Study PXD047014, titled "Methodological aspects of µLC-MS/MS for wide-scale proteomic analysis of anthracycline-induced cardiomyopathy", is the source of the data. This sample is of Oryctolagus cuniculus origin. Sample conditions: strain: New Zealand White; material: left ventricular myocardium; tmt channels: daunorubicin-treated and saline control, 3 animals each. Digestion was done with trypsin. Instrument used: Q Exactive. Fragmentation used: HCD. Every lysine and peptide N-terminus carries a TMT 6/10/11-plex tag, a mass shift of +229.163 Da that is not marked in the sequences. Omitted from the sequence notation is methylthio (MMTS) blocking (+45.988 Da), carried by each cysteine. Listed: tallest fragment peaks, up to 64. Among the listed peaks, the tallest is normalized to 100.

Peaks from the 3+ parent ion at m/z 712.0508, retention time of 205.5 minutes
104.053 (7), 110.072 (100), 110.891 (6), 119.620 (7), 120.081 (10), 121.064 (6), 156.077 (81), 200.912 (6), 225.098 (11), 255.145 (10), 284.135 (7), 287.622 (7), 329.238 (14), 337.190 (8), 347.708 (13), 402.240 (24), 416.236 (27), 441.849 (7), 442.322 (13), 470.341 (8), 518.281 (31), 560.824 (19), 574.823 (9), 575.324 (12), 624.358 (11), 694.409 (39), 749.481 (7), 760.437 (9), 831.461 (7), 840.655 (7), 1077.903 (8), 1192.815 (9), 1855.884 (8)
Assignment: VIHDHFGIVEGLMTTVH
Confidence in the match: 0.99
Calculated mass: 2133.1244 Da
Error: +2.9 ppm
Matched intensity: 70%
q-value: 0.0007
Measured neutral mass: 2133.131 Da
Peptide ends: one end was not made by the enzyme
Annotated peaks:
104.053 7 imm(M)
110.072 100 imm(H)
110.891 6 unknown
119.620 7 unknown
120.081 10 imm(F)
121.064 6 unknown
156.077 81 y1
200.912 6 unknown
225.098 11 unknown
255.145 10 y2
284.135 7 unknown
287.622 7 unknown
329.238 14 b1
337.190 8 unknown
347.708 13 b4^2
402.240 24 unknown
416.236 27 b5^2
441.849 7 unknown
442.322 13 b2
470.341 8 unknown
518.281 31 b7^2
560.824 19 unknown
574.823 9 b8^2
575.324 12 b8^2 13C
624.358 11 b9^2
694.409 39 b4
749.481 7 unknown
760.437 9 unknown
831.461 7 b5
840.655 7 unknown
1077.903 8 unknown
1192.815 9 unknown
1855.884 8 unknown